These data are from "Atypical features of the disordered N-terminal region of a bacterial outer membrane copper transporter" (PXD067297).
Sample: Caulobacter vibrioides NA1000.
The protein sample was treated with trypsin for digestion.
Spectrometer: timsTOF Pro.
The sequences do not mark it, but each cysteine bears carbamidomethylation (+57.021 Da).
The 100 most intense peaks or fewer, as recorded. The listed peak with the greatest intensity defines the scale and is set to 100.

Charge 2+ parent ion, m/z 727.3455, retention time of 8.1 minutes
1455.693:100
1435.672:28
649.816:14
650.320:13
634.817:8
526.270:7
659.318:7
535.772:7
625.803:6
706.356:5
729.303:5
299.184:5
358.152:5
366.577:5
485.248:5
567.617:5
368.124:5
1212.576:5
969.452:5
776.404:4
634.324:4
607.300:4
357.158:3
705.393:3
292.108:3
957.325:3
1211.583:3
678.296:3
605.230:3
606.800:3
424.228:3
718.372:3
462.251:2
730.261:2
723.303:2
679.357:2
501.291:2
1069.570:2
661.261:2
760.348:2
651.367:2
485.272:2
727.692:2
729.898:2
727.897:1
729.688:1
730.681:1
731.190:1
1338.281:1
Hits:
- ADAARPPPPSHNSH [99%]
Elemental formula: C61H92N22O20
Calculated monoisotopic mass: 1452.6858 Da
Precursor error: -6.4 ppm
Explained intensity: 20%
Cleavages seen: 7 of 13
Precursor neutral mass: 1452.676 Da
Labelled peaks:
| m/z | ion |
|---|---|
| 357.158 | y3 |
| 485.248 | b5 |
| 625.803 | y12-NH3++ |
| 634.324 | y12++ |
| 649.816 | b13++ |
| 650.320 | b13++ isotope |
| 661.261 | y6-NH3 |
| 678.296 | y6 |
| 679.357 | b7 |
| 776.404 | b8 |
| 969.452 | y9 |
| 1211.583 | b12 |